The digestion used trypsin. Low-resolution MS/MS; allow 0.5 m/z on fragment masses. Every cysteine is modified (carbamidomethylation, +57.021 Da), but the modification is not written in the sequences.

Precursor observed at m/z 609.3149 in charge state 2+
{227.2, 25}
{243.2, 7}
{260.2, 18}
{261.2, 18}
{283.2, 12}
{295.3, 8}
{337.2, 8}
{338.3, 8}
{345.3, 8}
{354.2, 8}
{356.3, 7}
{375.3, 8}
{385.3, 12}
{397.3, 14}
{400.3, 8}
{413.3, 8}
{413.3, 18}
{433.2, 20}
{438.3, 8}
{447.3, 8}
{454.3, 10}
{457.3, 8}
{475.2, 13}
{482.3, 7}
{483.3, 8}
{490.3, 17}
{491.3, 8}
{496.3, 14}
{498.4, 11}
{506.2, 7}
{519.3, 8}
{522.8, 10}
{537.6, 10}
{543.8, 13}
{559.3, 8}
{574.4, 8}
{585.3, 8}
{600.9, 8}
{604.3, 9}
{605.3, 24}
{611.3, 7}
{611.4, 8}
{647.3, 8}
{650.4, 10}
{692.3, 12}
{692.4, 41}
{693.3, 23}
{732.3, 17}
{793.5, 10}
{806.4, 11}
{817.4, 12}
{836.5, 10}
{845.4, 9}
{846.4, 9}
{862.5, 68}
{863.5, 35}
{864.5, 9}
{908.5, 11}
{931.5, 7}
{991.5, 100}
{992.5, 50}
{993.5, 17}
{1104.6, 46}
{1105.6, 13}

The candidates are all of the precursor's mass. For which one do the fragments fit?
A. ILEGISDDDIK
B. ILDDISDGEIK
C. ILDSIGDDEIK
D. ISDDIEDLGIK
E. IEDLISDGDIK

The answer is A, ILEGISDDDIK.

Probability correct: 99%
Fragment annotation: b(2) (227.2), y(2)-NH3 (243.2), y(2) (260.2), b(3) (356.3), y(3) (375.3), a(4) (385.3), b(4) (413.3), y(4) (490.3), y(9)++ (496.3), a(5) (498.4), y(5) (605.3), y(6) (692.4), y(6) isotope (693.3), y(8)-NH3 (845.4), y(8) (862.5), y(8) isotope (863.5), y(9) (991.5), y(9) isotope (992.5), y(10) (1104.6), y(10) isotope (1105.6)